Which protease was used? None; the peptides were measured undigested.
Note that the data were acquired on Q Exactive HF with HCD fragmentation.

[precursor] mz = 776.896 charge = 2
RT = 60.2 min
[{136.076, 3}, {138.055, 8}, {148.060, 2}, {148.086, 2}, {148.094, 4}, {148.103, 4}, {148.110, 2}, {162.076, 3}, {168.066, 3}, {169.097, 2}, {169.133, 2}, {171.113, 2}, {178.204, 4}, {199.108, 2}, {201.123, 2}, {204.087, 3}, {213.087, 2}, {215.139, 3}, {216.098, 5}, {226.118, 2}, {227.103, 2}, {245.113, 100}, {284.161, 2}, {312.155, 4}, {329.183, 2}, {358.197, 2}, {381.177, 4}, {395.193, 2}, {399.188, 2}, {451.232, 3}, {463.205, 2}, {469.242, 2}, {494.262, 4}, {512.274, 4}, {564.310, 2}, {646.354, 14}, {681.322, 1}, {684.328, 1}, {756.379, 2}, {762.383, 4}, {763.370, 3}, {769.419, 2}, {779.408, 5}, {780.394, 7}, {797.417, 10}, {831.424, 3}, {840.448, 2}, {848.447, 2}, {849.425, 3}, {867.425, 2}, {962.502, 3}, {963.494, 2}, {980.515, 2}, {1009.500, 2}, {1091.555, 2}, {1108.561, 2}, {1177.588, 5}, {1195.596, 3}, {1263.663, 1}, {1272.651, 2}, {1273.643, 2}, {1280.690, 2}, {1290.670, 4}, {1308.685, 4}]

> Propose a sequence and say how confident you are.
* TNLPNGSLPDVSLPE (99%)

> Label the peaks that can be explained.
148.060 = y(1) | 201.123 = internal-SL | 213.087 = internal-PD | 216.098 = b(2) | 227.103 = y(2)-H2O | 245.113 = y(2) | 312.155 = b(3)-NH3 | 329.183 = b(3) | 358.197 = y(3) | 399.188 = internal-PDVS | 469.242 = internal-PNGSL | 512.274 = internal-PDVSL | 684.328 = b(7) | 756.379 = y(7) | 769.419 = a(8) | 779.408 = b(8)-H2O | 780.394 = b(8)-NH3 | 797.417 = b(8) | 1009.500 = b(10) | 1108.561 = b(11) | 1177.588 = b(12)-H2O | 1195.596 = b(12) | 1280.690 = a(13) | 1290.670 = b(13)-H2O | 1308.685 = b(13)

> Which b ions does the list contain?
b2, b3, b7, b8, b10, b11, b12 and b13.

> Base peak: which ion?
Peak at m/z 245.113, assigned y(2): the last 2 residues (PE), charge 1+.

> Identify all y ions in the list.
y1, y2, y3 and y7.